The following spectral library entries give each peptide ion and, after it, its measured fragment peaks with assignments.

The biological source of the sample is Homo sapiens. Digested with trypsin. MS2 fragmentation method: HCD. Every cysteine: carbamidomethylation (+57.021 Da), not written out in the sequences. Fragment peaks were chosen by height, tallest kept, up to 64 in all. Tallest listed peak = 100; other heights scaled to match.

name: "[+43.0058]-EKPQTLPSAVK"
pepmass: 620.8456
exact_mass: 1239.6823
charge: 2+
mz: [120.080,129.102,130.086,147.112,173.054,175.118,183.148,191.048,211.143,222.122,226.117,238.117,240.133,242.185,246.181,248.069,255.144,256.126,258.144,260.195,266.112,284.122,297.155,304.130,309.155,317.217,327.164,327.201,344.127,355.195,361.152,396.181,422.236,430.302,440.249,461.768,462.265,470.774,501.302,513.338,534.821,539.314,556.342,577.316,590.339,599.343,603.294,604.304,612.333,614.380,677.355,695.375,715.431,740.389,776.428,791.356,794.432,823.460,826.463,843.489,844.481,922.532,940.541,1001.491]
intensity: [1.5,100.0,8.0,14.8,3.7,3.8,6.9,5.0,5.6,4.7,8.8,3.5,35.9,5.4,7.3,4.8,12.7,3.0,4.7,3.7,11.0,1.5,5.9,2.7,2.3,6.6,4.7,2.2,2.8,4.3,14.4,1.5,3.8,6.9,5.4,3.8,5.0,33.4,33.6,10.2,16.4,9.0,41.1,20.3,7.1,12.3,8.8,4.7,6.3,7.1,2.8,2.4,16.7,3.8,1.5,33.9,2.9,2.7,2.3,6.3,1.5,4.7,88.0,31.1]
assignment: [null,"y(1)-18","y(1)-17","y(1)","b(1)",null,null,null,null,null,null,"int(PSA-18)","int(SAV-18)",null,"y(2)",null,null,"int(PSA)","int(SAV)",null,null,"b(2)-17",null,null,"int(PQT-18)","y(3)","int(PQT)",null,null,"int(PSAV)",null,null,null,null,"int(PQTL)","y(9)-18^2","y(9)-17^2","y(9)^2","y(5)",null,"y(10)^2",null,null,null,null,null,null,null,"precursor-17^2","y(6)",null,null,"y(7)","b(6)",null,null,null,null,"y(8)-17","y(8)",null,"y(9)-18","y(9)",null]
How sure: 0.99

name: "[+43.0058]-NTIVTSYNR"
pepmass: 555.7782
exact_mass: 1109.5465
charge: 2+
mz: [120.081,129.102,130.086,136.076,147.112,156.076,158.055,158.091,171.075,175.118,187.143,197.128,198.086,201.122,209.103,212.102,215.138,216.097,231.106,241.092,253.091,255.994,259.102,272.133,283.141,283.175,285.131,309.152,311.170,326.181,327.166,344.190,348.164,352.123,354.175,356.138,366.174,372.186,373.204,414.270,416.259,437.212,441.238,441.740,452.224,469.182,471.260,487.295,502.759,504.236,539.254,546.287,546.786,640.301,673.375,680.345,716.363,721.360,722.349,739.369,744.412,852.455,882.463,953.504]
intensity: [5.9,10.0,6.3,6.3,7.2,2.1,12.2,2.0,3.8,14.5,5.6,1.8,5.8,4.5,6.4,2.0,2.2,5.3,1.9,25.3,4.1,4.9,28.4,4.7,1.9,9.4,2.2,3.5,5.2,10.1,6.0,2.0,5.5,1.8,14.8,3.3,12.3,9.6,1.9,3.5,4.9,3.8,8.9,9.5,7.1,3.9,1.9,8.1,1.8,2.0,18.1,3.7,4.9,59.8,26.1,1.8,4.1,4.1,4.7,100.0,24.1,17.7,3.6,11.7]
assignment: [null,null,null,"imm Y",null,null,"b(1)","y(1)-17",null,"y(1)","int(TI-28)","int(TI-18)",null,"int(VT)",null,null,"int(TI)",null,"a(2)","b(2)-18",null,null,"b(2)","y(2)-17",null,null,null,null,null,null,null,"a(3)",null,null,"b(3)-18",null,null,"b(3)",null,null,null,null,null,null,"y(3)",null,null,null,null,null,"y(4)",null,null,"y(5)",null,null,null,"y(6)-18","y(6)-17","y(6)",null,"y(7)",null,"y(8)"]
How sure: 0.99

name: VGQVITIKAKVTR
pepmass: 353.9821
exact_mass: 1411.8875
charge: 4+
mz: [120.082,129.067,129.103,131.119,141.066,142.123,152.035,157.098,158.093,166.087,169.062,175.120,182.130,183.114,183.150,185.166,186.089,187.145,190.098,197.129,200.140,213.162,215.141,223.109,225.125,239.649,240.132,242.152,242.187,268.131,276.168,285.012,285.158,287.152,296.199,304.180,314.208,322.190,330.921,339.205,351.737,356.232,370.247,375.238,384.227,406.249,408.280,409.287,414.274,458.804,503.333,515.347,557.347,564.879,565.299,574.371,582.328,680.326,685.447,697.358,702.467,808.392,815.557,916.599]
intensity: [8.0,11.3,59.7,9.3,5.5,4.2,13.5,11.5,5.2,4.3,34.2,45.9,8.0,14.3,7.5,19.3,48.2,49.5,5.5,4.8,7.6,9.3,14.3,4.1,6.5,42.4,10.6,6.5,8.6,4.2,14.1,11.7,45.4,13.1,8.3,6.7,7.1,9.1,6.4,4.0,17.0,8.6,7.0,25.6,10.6,4.0,5.4,5.5,4.4,19.0,38.7,10.4,4.5,4.8,4.9,100.0,5.1,16.2,5.0,30.2,76.1,4.8,10.6,14.9]
assignment: [null,null,"a(2)",null,null,null,null,"b(2)","y(1)-17",null,null,"y(1)",null,null,null,"int(VI-28)","int(GQ)","int(IT-28)",null,"int(IT-18)","int(KA)","int(VI)","int(IT)",null,null,null,null,null,"int(IK)","b(3)-17","y(2)",null,"b(3)",null,"int(VIT-18)",null,"int(VIT)",null,null,null,"y(6)^2","a(4)",null,"y(3)","b(4)",null,"y(7)^2",null,"int(TIKA)","y(8)^2","y(4)","y(9)^2","y(5)-17","y(10)^2",null,"y(5)",null,null,"y(6)-17",null,"y(6)",null,"y(7)","y(8)"]
How sure: 0.99